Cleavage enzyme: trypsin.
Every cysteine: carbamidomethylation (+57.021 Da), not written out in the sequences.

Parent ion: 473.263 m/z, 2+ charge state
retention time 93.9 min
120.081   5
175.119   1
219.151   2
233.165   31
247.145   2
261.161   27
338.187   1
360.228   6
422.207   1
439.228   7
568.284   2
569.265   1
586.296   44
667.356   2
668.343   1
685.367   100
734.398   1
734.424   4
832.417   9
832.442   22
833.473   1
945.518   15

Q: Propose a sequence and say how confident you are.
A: IFVFTYR
Certainty: very strong

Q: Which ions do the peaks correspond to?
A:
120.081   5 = immonium F
175.119   1 = y(1)
219.151   2 = FV-28 internal
233.165   31 = a(2)
247.145   2 = FV internal
261.161   27 = b(2)
338.187   1 = y(2)
360.228   6 = b(3)
422.207   1 = y(3)-17
439.228   7 = y(3)
568.284   2 = y(4)-18
569.265   1 = y(4)-17
586.296   44 = y(4)
667.356   2 = y(5)-18
668.343   1 = y(5)-17
685.367   100 = y(5)
734.398   1 = ?
734.424   4 = ?
832.417   9 = ?
832.442   22 = y(6)
833.473   1 = ?
945.518   15 = parent

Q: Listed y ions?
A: y1, y2, y3, y4, y5 and y6.